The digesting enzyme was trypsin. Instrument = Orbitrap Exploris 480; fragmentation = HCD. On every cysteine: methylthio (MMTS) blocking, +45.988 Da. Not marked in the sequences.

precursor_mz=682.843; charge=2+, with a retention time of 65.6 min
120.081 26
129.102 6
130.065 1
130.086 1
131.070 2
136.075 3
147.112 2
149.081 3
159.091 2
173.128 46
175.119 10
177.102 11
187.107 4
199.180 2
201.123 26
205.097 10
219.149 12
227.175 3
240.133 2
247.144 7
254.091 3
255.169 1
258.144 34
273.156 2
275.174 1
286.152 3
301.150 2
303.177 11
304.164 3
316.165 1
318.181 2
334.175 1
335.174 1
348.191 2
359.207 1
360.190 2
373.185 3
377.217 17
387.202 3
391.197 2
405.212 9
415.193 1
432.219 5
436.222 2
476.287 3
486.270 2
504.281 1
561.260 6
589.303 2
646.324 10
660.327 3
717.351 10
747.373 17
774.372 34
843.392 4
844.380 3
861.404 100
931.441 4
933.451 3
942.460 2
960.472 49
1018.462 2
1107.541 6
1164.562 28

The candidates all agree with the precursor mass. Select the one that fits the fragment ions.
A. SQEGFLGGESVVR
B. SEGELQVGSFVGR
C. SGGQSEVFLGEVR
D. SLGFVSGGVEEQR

Pick D, SLGFVSGGVEEQR.

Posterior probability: 99%
Fragment matches: 175.119 -> y1; 303.177 -> y2; 432.219 -> y3; 561.260 -> y4; 660.327 -> y5; 717.351 -> y6; 774.372 -> y7; 861.404 -> y8; 960.472 -> y9; 1107.541 -> y10; 1164.562 -> y11; 201.123 -> b2; 258.144 -> b3; 405.212 -> b4; 504.281 -> b5; 286.152 -> y2-NH3; 415.193 -> y3-NH3; 843.392 -> y8-H2O; 844.380 -> y8-NH3; 942.460 -> y9-H2O; 240.133 -> b3-H2O; 387.202 -> b4-H2O; 486.270 -> b5-H2O; 173.128 -> a2; 377.217 -> a4; 476.287 -> a5; 177.102 -> internal GF-CO; 187.107 -> internal VS; 205.097 -> internal GF; 219.149 -> internal FV-CO; 247.144 -> internal FV; 301.150 -> internal VSGG; 304.164 -> internal GFV; 316.165 -> internal FVS-H2O; 318.181 -> internal LGF; 334.175 -> internal FVS; 391.197 -> internal GFVS; 120.081 -> immonium F